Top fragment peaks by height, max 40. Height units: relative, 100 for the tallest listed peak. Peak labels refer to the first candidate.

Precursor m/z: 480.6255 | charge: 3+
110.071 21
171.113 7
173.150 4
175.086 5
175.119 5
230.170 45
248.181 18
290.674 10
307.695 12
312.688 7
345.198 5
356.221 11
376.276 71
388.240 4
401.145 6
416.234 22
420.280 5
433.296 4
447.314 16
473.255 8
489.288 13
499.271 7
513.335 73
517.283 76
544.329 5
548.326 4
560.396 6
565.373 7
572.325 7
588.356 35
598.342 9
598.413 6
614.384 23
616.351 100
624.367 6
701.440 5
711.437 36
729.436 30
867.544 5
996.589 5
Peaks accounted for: 616.351 b4, 517.283 b3, 513.335 y2, 376.276 y1, 230.170 tag ion, 711.437 y4, 588.356 a4, 729.436 b5, 614.384 y3, 416.234 b2, 110.071 immonium H, 489.288 a3, 307.695 y3²⁺, 356.221 y4²⁺, 598.342 b4-H2O, 499.271 b3-H2O, 701.440 a5, 388.240 a2
Top candidate: (tmt)-GETVLPTHK(tmt)
Confidence: 99%
Precursor mass error: -0.2 ppm; Intensity explained: 80%; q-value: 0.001; Neutral mass: 1438.855 Da

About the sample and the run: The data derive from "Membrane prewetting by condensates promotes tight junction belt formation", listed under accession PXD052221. The sample derives from Canis lupus familiaris. APEX2 biotin-phenol labelling, SP3 digestion with trypsin, TMT10plex labelling, high-pH fractionation into 6 fractions, nanoLC on Orbitrap Fusion Lumos, data-dependent acquisition. Experimental condition: strain: MDCK-II. Proteolytic enzyme: trypsin. The data come from Orbitrap Fusion Lumos.